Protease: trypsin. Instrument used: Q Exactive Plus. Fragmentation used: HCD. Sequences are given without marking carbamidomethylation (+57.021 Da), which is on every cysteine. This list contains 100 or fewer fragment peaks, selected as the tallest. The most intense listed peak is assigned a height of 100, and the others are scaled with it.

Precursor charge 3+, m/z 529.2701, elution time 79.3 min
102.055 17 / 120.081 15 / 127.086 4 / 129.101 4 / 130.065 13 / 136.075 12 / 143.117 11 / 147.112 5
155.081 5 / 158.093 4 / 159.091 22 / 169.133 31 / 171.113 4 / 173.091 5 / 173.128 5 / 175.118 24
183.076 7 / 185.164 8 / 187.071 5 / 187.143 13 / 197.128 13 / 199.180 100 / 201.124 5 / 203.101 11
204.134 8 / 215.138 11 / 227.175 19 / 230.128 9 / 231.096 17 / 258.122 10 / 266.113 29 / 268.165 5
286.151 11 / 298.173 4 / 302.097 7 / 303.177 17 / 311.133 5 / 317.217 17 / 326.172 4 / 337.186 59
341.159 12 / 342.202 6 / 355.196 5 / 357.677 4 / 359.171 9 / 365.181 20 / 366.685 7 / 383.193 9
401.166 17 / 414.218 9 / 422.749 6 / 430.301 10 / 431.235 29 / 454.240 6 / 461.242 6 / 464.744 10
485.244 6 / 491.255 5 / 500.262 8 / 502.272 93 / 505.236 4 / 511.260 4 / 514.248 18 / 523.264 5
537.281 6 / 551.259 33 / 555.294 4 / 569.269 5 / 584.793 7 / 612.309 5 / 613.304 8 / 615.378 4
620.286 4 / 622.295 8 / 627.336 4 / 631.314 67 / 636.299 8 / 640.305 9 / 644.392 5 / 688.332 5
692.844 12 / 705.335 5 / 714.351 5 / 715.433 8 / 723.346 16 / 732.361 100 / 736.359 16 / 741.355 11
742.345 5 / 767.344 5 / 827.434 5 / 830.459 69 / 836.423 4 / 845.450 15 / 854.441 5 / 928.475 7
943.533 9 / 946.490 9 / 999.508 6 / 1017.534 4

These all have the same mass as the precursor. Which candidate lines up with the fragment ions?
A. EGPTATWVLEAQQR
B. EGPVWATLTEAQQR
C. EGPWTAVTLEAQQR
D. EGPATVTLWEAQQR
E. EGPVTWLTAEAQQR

B, namely EGPVWATLTEAQQR. b and y ions with a match: 6 for A, 16 for B, 8 for C, 6 for D and 7 for E.

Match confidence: 99%
Peak annotations:
175.12 y1
303.18 y2
431.24 y3
502.27 y4
631.31 y5
732.36 y6
366.69 y6^2+
845.45 y7
946.49 y8
1017.53 y9
187.07 b2
383.19 b4
569.27 b5
640.31 b6
741.36 b7
854.44 b8
158.09 y1-NH3
286.15 y2-NH3
485.24 y4-NH3
613.30 y5-H2O
714.35 y6-H2O
357.68 y6-H2O^2+
827.43 y7-H2O
414.22 y7-H2O^2+
928.48 y8-H2O
464.74 y8-H2O^2+
500.26 y9-H2O^2+
266.11 b3-H2O
365.18 b4-H2O
551.26 b5-H2O
622.30 b6-H2O
723.35 b7-H2O
836.42 b8-H2O
102.06 a1
355.20 a4
612.31 a6
523.26 prec-H2O^3+
127.09 int. GP-CO
155.08 int. GP
169.13 int. PV-CO
173.09 int. AT
187.14 int. TL-CO
197.13 int. PV
203.10 int. TE-CO
215.14 int. TL
230.13 int. WA-CO
231.10 int. TE
258.12 int. WA
341.16 int. WAT-H2O
359.17 int. WAT
555.29 int. PVWAT
159.09 immonium W
Likely co-fragmented peptide: LIDADVILGK (2+), giving y1 147.11, y2 204.13, b2 227.18, y3 317.22, b3 342.20, y4 430.30, b6 627.34, y6 644.39, y7 715.43, y8 830.46